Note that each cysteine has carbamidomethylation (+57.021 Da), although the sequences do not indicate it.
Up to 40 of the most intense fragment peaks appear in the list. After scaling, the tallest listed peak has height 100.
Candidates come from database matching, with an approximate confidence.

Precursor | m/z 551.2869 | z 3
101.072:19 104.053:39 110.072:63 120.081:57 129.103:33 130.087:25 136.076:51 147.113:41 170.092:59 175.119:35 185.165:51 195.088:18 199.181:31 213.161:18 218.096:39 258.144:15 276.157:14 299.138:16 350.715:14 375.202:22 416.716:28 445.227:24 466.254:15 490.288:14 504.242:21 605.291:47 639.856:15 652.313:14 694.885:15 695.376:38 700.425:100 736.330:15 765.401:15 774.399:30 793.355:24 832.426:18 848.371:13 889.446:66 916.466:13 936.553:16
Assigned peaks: 147.11 y1, 276.16 y2, 490.29 y4, 700.43 y6, 350.72 y6^2, 936.55 y8, 639.86 y11^2, 129.10 y1-18, 130.09 y1-17, 258.14 y2-18, 694.89 y12-18^2, 695.38 y12-17^2, 218.10 a2, 101.07 immonium Q, 104.05 immonium M, 110.07 immonium H
Matches:
  NMQNVEHVPLTLEK | 0.90
Mods: none
Molecular formula: C71H118N20O23S
Intensity explained: 42%
Backbone bonds with an ion: 6 of 13
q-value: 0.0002
Protein match: Proteasome subunit beta 1 (PSMB1, A0A8V0XYZ5)
Neutral mass: 1650.839 Da
Residues whose order the peaks leave open: N1-Q3, N4-E6, H7-V8, P9-L10, T11-L12

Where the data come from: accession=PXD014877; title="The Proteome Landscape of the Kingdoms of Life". Experimental condition: organism: Gallus gallus; fraction: high-pH fraction 7. Proteolytic enzyme: trypsin. The instrument was Q Exactive, and the fragmentation method was HCD.